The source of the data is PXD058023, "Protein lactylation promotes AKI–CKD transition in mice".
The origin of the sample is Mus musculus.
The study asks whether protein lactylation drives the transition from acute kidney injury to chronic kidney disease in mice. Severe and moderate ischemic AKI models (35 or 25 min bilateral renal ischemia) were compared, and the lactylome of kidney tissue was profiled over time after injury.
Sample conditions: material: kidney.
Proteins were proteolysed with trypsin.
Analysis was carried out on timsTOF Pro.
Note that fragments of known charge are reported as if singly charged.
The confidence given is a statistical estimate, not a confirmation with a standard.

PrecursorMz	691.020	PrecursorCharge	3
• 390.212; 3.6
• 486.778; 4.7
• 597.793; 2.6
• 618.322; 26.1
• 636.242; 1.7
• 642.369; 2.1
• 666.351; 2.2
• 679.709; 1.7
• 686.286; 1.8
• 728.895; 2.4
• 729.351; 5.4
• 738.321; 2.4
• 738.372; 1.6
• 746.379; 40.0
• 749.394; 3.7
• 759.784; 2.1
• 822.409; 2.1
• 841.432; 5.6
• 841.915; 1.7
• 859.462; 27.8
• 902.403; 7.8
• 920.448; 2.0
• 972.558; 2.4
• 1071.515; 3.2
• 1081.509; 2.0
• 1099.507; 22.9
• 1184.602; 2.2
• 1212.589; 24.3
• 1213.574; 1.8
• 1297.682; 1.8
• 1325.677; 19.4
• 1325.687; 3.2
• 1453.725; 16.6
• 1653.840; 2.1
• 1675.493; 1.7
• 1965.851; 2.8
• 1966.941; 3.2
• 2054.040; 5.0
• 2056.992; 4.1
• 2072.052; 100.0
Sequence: YDHLGDSPK[hydroxyisobutyryl]ILQDIASGR
P(correct): 0.40
Other contenders: -
Neutral mass: 2070.038 Da
Fragment ions:
mz,ion
390.212,y4+
486.778,y9++
597.793,b10-H2O++
618.322,y6+
642.369,y11++
729.351,y7-NH3+
746.379,y7+
841.432,b14++
859.462,y8+
972.558,y9+
1071.515,a9+
1099.507,b9+
1184.602,a10+
1212.589,b10+
1297.682,a11+
1325.677,b11+
1453.725,b12+